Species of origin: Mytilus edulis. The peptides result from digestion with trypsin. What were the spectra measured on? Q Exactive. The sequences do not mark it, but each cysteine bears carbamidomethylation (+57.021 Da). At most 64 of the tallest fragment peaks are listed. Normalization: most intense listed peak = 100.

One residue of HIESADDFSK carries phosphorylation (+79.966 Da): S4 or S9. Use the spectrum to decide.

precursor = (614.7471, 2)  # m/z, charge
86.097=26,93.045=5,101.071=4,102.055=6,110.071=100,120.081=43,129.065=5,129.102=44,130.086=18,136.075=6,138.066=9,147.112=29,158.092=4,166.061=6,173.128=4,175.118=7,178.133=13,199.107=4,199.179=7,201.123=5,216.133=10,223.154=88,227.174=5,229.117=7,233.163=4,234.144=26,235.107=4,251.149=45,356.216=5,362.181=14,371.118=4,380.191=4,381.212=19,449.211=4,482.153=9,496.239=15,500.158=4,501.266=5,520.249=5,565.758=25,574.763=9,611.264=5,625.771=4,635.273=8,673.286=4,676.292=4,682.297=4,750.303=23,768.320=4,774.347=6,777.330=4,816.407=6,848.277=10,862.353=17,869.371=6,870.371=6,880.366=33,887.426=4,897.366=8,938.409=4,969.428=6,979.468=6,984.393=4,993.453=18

Site: S4. Peptide: HIES(+79.97)ADDFSK. The fragment evidence, y2 at 234.144, y3 at 381.212 and y4 at 496.239, agrees with S4 but not with S9.

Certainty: 99%
Explained peaks:
immonium L/I 86.097
immonium E 102.055
immonium H 110.071
immonium F 120.081
y1-H2O 129.102
y1-NH3 130.086
y1 147.112
y2-H2O 216.133
a2 223.154
y2 234.144
internal FS 235.107
b2 251.149
b3-H2O 362.181
b3 380.191
y3 381.212
b4-H3PO4 449.211
y4 496.239
b5-H3PO4 520.249
prec-H3PO4²⁺ 565.758
y5 611.264
b6-H3PO4 635.273
y6 682.297
b7-H3PO4 750.303
b7 848.277
y8-H3PO4 880.366
b8-H3PO4 897.366
b9-H3PO4 984.393
y9-H3PO4 993.453